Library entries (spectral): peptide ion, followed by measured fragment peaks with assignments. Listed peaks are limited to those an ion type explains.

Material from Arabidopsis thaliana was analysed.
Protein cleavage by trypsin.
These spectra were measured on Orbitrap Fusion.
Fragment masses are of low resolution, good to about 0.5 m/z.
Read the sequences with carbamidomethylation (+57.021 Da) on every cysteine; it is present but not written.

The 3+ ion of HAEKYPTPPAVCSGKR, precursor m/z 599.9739
486.5=100 y9++
874.6=63 y8
971.6=43 y9
593.9=37 precursor-H2O+++
437.8=32 y8++
972.5=29 y9 13C
454.0=27 b8-H2O++
875.6=24 y8 13C
611.3=19 b5-H2O
777.5=17 y7
175.2=17 y1
414.3=13 b7++
629.3=12 b5
827.5=11 b7
209.1=10 b2
136.1=9 Y immonium
462.8=9 b8++
607.4=9 y5
585.6=9 y11++
ID confidence: 0.99

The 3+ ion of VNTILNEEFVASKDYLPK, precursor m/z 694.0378
244.1=100 y2
827.2=53 y14++
214.1=41 b2
921.5=34 y8
770.6=27 y13++
197.1=25 b2-NH3
1020.5=22 y9
297.1=21 b3-H2O
850.5=21 y7
357.2=20 y3
315.2=18 b3
1167.6=18 y10
520.3=18 y4
934.3=17 y16++
226.2=17 y2-H2O
922.5=16 y8 13C
129.1=16 y1-H2O
147.2=13 y1
649.3=13 y11++
136.2=12 Y immonium
655.2=12 b6 or y17-H2O+++
883.8=12 y15++
1168.7=11 y10 13C
ID confidence: 0.99

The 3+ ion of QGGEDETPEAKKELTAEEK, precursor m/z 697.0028
691.0=100 precursor-H2O+++
686.7=48 y12++
129.1=47 y1-H2O
802.0=37 y14++
859.5=30 y15++
947.6=28 y8
898.6=24 b17-H2O++
258.1=24 y2-H2O
573.8=23 y10++ or y15+++
737.6=22 y13++
147.2=20 y1
819.5=20 y7
470.2=20 b5-NH3
276.2=17 y2
169.1=15 b2-NH3
355.3=15 b4-NH3
952.6=15 y17++
ID confidence: 0.99

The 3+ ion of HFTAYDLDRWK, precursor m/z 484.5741
136.1=100 Y immonium
285.2=62 b2
457.2=41 b4
717.5=41 y5
257.1=38 a2
604.4=36 y4
832.4=32 y6
359.4=27 y5++ or b6-H2O++
439.0=25 y10+++
386.3=22 b3
489.4=21 y3
833.5=20 y6 13C
130.1=20 y1-NH3
129.2=18 y1-H2O
458.2=17 b4 13C
147.1=17 y1
159.1=17 W immonium
587.3=16 y4-NH3
995.6=16 y7
735.4=15 b6
718.4=13 y5 13C
120.2=12 F immonium
ID confidence: 0.99

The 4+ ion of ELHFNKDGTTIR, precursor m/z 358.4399
175.1=100 y1
288.2=90 y2
362.2=52 b3-H2O
389.3=35 y3
158.1=20 y1-NH3
363.1=19 b3-H2O 13C
120.3=16 F immonium
623.2=15 b5-H2O
390.4=13 y3 13C
509.2=12 b4-H2O
271.2=12 y2-NH3
243.1=10 b2
ID confidence: 0.99